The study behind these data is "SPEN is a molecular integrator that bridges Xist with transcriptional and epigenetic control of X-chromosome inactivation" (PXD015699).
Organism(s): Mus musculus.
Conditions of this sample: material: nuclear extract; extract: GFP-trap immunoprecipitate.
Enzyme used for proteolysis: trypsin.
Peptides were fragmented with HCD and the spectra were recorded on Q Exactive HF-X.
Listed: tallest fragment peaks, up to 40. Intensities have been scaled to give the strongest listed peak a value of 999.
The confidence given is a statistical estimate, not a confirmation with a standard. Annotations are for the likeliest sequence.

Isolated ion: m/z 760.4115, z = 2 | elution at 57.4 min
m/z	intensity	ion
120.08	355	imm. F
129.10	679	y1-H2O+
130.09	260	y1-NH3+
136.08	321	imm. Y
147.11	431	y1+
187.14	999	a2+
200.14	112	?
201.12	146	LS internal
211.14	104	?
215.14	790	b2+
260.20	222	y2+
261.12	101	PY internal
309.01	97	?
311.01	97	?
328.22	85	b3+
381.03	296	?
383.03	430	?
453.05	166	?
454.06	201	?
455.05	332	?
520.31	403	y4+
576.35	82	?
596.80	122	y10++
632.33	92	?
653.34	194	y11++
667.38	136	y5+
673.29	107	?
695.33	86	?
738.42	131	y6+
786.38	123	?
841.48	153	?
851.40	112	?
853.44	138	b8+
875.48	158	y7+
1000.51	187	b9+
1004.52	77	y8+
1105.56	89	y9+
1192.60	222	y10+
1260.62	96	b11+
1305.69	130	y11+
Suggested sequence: TLLSTEHAFPYIK
Posterior probability: 0.99
Next best: none close
Modifications: none | Formula: C72H110N16O20 | Cleavages seen: 10 of 12 | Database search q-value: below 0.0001 | Observed mass: 1518.808 Da